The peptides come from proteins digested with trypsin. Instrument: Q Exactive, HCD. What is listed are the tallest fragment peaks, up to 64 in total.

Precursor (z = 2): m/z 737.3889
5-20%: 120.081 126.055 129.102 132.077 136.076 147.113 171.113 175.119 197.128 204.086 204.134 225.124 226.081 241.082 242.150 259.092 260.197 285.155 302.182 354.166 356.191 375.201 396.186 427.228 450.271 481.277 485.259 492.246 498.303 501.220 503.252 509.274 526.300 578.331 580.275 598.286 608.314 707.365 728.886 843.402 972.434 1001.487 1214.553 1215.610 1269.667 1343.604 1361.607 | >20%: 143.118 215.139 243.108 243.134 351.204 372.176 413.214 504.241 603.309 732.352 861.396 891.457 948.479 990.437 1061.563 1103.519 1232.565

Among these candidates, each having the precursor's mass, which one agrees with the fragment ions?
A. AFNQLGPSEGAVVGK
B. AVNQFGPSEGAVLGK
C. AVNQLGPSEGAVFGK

C, sequence AVNQLGPSEGAVFGK. Matched b and y ions stand at 3 for A, 6 for B and 12 for C.

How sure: 99%
Explained peaks:
120.081 immonium F
129.102 y1-H2O
143.118 a2
147.113 y1
171.113 b2
204.134 y2
285.155 b3
351.204 y3
356.191 internal NQL
375.201 internal GAVF
396.186 b4-NH3
413.214 b4
450.271 y4
498.303 a5
509.274 b5-NH3
526.300 b5
578.331 y6
891.457 y9
948.479 y10
1061.563 y11